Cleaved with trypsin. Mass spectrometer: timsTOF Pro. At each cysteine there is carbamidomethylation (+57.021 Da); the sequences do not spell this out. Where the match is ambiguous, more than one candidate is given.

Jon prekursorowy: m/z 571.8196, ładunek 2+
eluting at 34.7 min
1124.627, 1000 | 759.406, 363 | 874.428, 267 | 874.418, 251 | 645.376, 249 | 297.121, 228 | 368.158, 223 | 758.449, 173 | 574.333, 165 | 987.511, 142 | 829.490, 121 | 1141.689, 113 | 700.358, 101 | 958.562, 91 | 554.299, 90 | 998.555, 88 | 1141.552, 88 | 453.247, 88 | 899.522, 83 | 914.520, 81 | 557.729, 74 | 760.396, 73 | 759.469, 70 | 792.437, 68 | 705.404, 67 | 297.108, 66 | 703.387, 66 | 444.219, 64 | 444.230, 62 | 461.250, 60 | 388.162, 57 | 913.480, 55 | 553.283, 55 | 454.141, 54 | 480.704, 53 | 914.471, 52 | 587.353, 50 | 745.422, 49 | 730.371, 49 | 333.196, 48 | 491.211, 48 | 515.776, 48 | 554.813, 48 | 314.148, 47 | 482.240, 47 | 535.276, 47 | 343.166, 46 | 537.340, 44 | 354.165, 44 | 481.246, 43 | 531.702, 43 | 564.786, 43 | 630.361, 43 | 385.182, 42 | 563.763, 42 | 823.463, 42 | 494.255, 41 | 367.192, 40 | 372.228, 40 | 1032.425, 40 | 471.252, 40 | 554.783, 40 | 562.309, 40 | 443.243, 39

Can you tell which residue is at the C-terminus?
K = lysine.

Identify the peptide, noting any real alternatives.
QGQALALQWK, probability 99%

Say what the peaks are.
297.12 = b3-NH3+, 314.15 = b3+, 333.20 = y2+, 368.16 = b4-NH3+, 385.18 = b4+, 443.24 = y3-H2O+, 444.22 = y3-NH3+, 461.25 = y3+, 481.25 = b5-NH3+, 574.33 = y4+, 645.38 = y5+, 758.45 = y6+, 792.44 = b8-H2O+, 829.49 = y7+